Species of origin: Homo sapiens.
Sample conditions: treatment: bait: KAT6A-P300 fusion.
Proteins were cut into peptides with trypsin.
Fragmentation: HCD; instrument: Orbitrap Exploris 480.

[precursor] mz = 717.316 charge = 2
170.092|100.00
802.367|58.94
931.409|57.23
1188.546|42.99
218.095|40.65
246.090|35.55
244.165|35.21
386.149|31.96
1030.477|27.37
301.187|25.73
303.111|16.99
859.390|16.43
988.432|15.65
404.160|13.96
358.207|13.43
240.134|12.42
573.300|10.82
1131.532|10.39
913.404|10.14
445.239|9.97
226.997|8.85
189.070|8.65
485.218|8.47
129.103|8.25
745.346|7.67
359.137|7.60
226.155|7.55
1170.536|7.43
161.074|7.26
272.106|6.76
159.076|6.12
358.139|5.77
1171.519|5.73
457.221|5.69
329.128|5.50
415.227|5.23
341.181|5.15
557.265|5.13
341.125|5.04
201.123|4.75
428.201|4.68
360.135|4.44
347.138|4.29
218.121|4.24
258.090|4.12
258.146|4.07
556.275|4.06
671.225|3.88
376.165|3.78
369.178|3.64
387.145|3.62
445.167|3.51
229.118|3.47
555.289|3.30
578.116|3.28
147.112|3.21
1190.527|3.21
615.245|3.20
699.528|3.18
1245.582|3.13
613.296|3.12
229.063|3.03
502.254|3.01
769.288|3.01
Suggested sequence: GM[Carbamidomethyl]GTVEGGDQSNPK
Reliability: less likely
Lower-ranked matches: [Carbamidomethyl]-GMGTVEGGDQSNPK (less likely)
Fragment assignments for the leading candidate:
170.092|100.00 "unassigned"
802.367|58.94 "y8"
931.409|57.23 "y9"
1188.546|42.99 "y12"
218.095|40.65 "a2"
246.090|35.55 "b2"
244.165|35.21 "y2"
386.149|31.96 "b4-H2O"
1030.477|27.37 "y10"
301.187|25.73 "unassigned"
303.111|16.99 "b3"
859.390|16.43 "unassigned"
988.432|15.65 "unassigned"
404.160|13.96 "b4"
358.207|13.43 "y3"
240.134|12.42 "internal GTV-H2O"
573.300|10.82 "y5"
1131.532|10.39 "y11"
913.404|10.14 "y9-H2O"
445.239|9.97 "y4"
226.997|8.85 "unassigned"
189.070|8.65 "unassigned"
485.218|8.47 "b5-H2O"
129.103|8.25 "y1-H2O"
745.346|7.67 "y7"
359.137|7.60 "unassigned"
226.155|7.55 "y2-H2O"
1170.536|7.43 "y12-H2O"
161.074|7.26 "unassigned"
272.106|6.76 "unassigned"
159.076|6.12 "internal GT"
358.139|5.77 "unassigned"
1171.519|5.73 "y12-NH3"
457.221|5.69 "unassigned"
329.128|5.50 "internal M[Carbamidomethyl]GT-H2O"
415.227|5.23 "unassigned"
341.181|5.15 "y3-NH3"
557.265|5.13 "y11-H2O++"
341.125|5.04 "unassigned"
201.123|4.75 "internal TV"
428.201|4.68 "unassigned"
360.135|4.44 "unassigned"
347.138|4.29 "internal M[Carbamidomethyl]GT"
218.121|4.24 "unassigned"
258.090|4.12 "unassigned"
258.146|4.07 "internal GTV"
556.275|4.06 "y5-NH3"
671.225|3.88 "unassigned"
376.165|3.78 "a4"
369.178|3.64 "unassigned"
387.145|3.62 "unassigned"
445.167|3.51 "internal DQSN"
229.118|3.47 "internal VE"
555.289|3.30 "y5-H2O"
578.116|3.28 "unassigned"
147.112|3.21 "y1"
1190.527|3.21 "unassigned"
615.245|3.20 "unassigned"
699.528|3.18 "unassigned"
1245.582|3.13 "unassigned"
613.296|3.12 "unassigned"
229.063|3.03 "unassigned"
502.254|3.01 "unassigned"
769.288|3.01 "unassigned"